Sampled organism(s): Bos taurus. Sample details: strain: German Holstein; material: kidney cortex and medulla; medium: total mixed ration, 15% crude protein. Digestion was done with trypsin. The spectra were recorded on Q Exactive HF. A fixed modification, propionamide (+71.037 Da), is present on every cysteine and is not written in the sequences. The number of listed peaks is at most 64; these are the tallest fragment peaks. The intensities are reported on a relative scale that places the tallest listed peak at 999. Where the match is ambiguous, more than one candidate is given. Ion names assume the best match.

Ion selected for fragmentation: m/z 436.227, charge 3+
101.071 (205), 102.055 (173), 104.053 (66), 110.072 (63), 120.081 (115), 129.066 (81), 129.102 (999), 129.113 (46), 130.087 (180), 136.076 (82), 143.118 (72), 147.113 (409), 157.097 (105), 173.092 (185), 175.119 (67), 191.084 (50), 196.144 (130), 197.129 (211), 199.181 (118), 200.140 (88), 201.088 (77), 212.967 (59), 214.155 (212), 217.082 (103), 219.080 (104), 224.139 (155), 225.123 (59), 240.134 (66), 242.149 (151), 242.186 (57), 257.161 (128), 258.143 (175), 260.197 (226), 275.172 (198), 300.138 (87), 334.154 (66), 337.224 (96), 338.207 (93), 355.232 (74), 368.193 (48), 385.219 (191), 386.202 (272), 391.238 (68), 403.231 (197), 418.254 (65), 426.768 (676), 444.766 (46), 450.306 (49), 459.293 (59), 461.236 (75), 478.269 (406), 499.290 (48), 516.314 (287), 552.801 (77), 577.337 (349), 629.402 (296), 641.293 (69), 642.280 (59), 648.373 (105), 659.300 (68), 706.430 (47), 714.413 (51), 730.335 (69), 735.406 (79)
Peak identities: [(147.113, "y1"), (260.197, "y2"), (391.238, "y3"), (478.269, "y4"), (577.337, "y5"), (648.373, "y6"), (735.406, "y7"), (200.140, "b2"), (659.300, "b6"), (730.335, "b7"), (129.102, "y1-H2O"), (130.087, "y1-NH3"), (242.186, "y2-H2O"), (641.293, "b6-H2O"), (240.134, "int. SAV-H2O"), (258.143, "int. SAV"), (386.202, "int. QSAV"), (101.071, "immonium Q"), (102.055, "immonium E"), (104.053, "immonium M")]
Putative peptide: AKDEQSAVSMLK [high, 99%]
Modified residues: none | Elemental formula: C54H95N15O20S | Backbone bonds with an ion: 8 of 11 | From protein: Spectrin beta chain (SPTBN1, A0A3Q1MXU7) | Organism: Bos taurus